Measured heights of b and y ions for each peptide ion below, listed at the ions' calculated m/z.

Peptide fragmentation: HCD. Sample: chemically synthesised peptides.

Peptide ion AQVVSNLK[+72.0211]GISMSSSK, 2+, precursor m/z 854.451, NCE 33
<pre>
    200.1030, 100 (b2)
    796.3869, 55 (y8)
    299.1714, 54 (b3)
    1310.6620, 50 (y12)
    626.2814, 42 (y6)
    996.5031, 37 (y9)
    1409.7305, 23 (y13)
    1109.5870, 15 (y10)
    1223.6300, 15 (y11)
    408.2089, 14 (y4)
    539.2494, 11 (y5)
    1508.7988, 10 (y14)
    321.1768, 9 (y3)
    739.3655, 8 (y7)
    147.1128, 7 (y1)
    398.2398, 6 (b4)
    712.3988, 5 (b7)
    234.1448, 4 (y2)
    485.2718, 3 (b5)
    1561.7891, 3 (b15)
</pre>

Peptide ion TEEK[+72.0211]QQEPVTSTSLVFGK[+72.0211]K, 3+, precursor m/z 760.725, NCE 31
<pre>
    945.4160, 100 (b7)
    404.2504, 81 (y3)
    650.3872, 69 (y5)
    951.5510, 64 (y8)
    147.1128, 61 (y1)
    1139.6306, 54 (y10)
    231.0975, 52 (b2)
    850.5033, 51 (y7)
    551.3188, 50 (y4)
    1038.5830, 49 (y9)
    688.3148, 41 (b5)
    763.4713, 26 (y6)
    560.2562, 25 (b4)
    816.3734, 21 (b6)
    571.2722, 18 (b9++)
    360.1401, 12 (b3)
    476.2791, 12 (y8++)
    1067.5311, 10 (b18++)
    1238.6991, 9 (y11)
    473.2116, 8 (b7++)
    621.7961, 6 (b10++)
    425.7553, 6 (y7++)
    344.6610, 5 (b5++)
    1335.7518, 5 (y12)
    521.7380, 4 (b8++)
    347.2289, 3 (y2)
</pre>

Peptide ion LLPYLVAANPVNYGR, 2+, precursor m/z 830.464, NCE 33
<pre>
    961.4850, 100 (y9)
    819.4108, 82 (y7)
    1060.5535, 74 (y10)
    890.4479, 59 (y8)
    705.3679, 54 (y6)
    1173.6375, 44 (y11)
    175.1190, 36 (y1)
    1433.7535, 30 (y13)
    1336.7008, 13 (y12)
    487.2915, 10 (b4)
    227.1754, 6 (b2)
    509.2467, 6 (y4)
    481.2462, 5 (y9++)
    232.1404, 5 (y2)
    395.2037, 4 (y3)
    717.3804, 4 (y13++)
    324.2282, 3 (b3)
    600.3755, 3 (b5)
</pre>

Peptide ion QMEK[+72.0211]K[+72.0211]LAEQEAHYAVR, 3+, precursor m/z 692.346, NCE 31
<pre>
    175.1190, 100 (y1)
    645.3467, 88 (y5)
    508.2878, 86 (y4)
    643.8280, 69 (y11++)
    587.2860, 69 (y10++)
    845.4265, 69 (y7)
    716.3839, 58 (y6)
    743.8860, 47 (y12++)
    1173.5647, 37 (y10)
    389.1489, 33 (b3)
    323.1770, 31 (y5++)
    487.2462, 31 (y8++)
    487.2548, 31 (b7++)
    260.1064, 26 (b2)
    1286.6488, 24 (y11)
    1102.5276, 22 (y9)
    1102.5449, 22 (b8)
    551.7675, 20 (y9++)
    551.7761, 20 (b8++)
    843.9441, 20 (y13++)
    274.1874, 19 (y2)
    973.4850, 16 (y8)
    973.5023, 16 (b7)
    345.2245, 16 (y3)
    973.9857, 15 (y15++)
    908.4654, 14 (y14++)
    902.4652, 12 (b6)
    395.1942, 8 (b5++)
    423.2169, 6 (y7++)
    615.8054, 5 (b9++)
    358.6956, 4 (y6++)
    295.1361, 3 (b4++)
    789.3811, 2 (b5)
</pre>

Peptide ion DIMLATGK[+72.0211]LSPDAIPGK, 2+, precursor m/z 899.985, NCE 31
<pre>
    301.1870, 100 (y3)
    229.1183, 33 (b2)
    360.1588, 28 (b3)
    147.1128, 25 (y1)
    204.1343, 12 (y2)
    544.2800, 12 (b5)
    697.3879, 12 (y7)
    1097.6201, 7 (y10)
    1154.6416, 7 (y11)
    784.4199, 7 (y8)
    473.2428, 6 (b4)
    414.2711, 6 (y4)
    897.5040, 6 (y9)
    1326.7263, 5 (y13)
    702.3491, 5 (b7)
    1102.5813, 5 (b10)
    645.3276, 4 (b6)
    1255.6892, 2 (y12)
    902.4652, 2 (b8)
    1595.8350, 2 (b15)
    785.9291, 2 (y15++)
    1314.6610, 1 (b12)
    449.2556, 1 (y9++)
    485.3082, 1 (y5)
</pre>

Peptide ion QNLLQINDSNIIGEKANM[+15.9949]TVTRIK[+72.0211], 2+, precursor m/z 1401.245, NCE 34
<pre>
    1378.7358, 100 (y11)
    356.1928, 98 (b3)
    597.3355, 86 (b5)
    1046.5388, 76 (y18++)
    243.1088, 59 (b2)
    469.2769, 48 (b4)
    1337.2156, 47 (y23++)
    1050.5612, 38 (y8)
    1103.0808, 22 (y19++)
    710.4196, 21 (b6)
    1280.1942, 11 (y22++)
</pre>

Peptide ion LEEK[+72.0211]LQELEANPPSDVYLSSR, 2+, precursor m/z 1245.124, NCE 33
<pre>
    1120.5634, 100 (y10)
    1305.6433, 20 (y12)
    1434.6859, 18 (y13)
    1234.6062, 18 (y11)
    724.3988, 14 (y6)
    1547.7700, 12 (y14)
    572.2926, 11 (b4)
    1023.5106, 10 (y9)
    1676.8126, 7 (y15)
    625.3304, 6 (y5)
    942.4778, 6 (b7)
    1804.8712, 6 (y16)
    462.2671, 6 (y4)
    349.1830, 5 (y3)
    175.1190, 4 (y1)
    243.1339, 4 (b2)
    1184.6045, 4 (b9)
    685.3767, 4 (b5)
    839.4258, 2 (y7)
</pre>